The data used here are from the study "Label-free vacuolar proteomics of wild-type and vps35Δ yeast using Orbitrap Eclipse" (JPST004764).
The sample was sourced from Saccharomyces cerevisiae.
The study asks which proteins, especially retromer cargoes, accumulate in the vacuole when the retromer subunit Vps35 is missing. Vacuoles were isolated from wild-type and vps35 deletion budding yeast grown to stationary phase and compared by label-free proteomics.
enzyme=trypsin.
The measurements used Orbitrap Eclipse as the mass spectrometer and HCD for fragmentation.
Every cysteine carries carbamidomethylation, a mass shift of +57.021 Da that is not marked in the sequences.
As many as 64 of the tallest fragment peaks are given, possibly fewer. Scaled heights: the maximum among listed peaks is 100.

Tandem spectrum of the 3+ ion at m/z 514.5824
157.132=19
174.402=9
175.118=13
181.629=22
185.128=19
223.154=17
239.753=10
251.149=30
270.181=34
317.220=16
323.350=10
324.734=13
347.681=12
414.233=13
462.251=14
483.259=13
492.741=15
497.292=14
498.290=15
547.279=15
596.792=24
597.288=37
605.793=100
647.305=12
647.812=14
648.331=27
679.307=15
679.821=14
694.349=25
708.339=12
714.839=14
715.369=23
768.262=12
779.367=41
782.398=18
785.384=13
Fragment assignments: 605.79: y11²⁺; 648.33: y6; 596.79: y11-H2O²⁺; 157.13: a2; 185.13: b2; 547.28: y5; 492.74: y9²⁺; 679.31: y12²⁺; 647.81: y12-CH4SO²⁺+i; 175.12: y1; 785.38: y7; 647.31: y12-CH4SO²⁺
Sequences that fit:
1. LAM(+15.99)PEQAHTSPTSR | 99%
Formula: C63H104N20O23S
Bond coverage: 7 of 13
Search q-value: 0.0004
Protein's organism: Saccharomyces cerevisiae
Neutral mass: 1540.725 Da
Stretches of unproven order: L1-A2, P4-E5, Q6-A7, S10-S13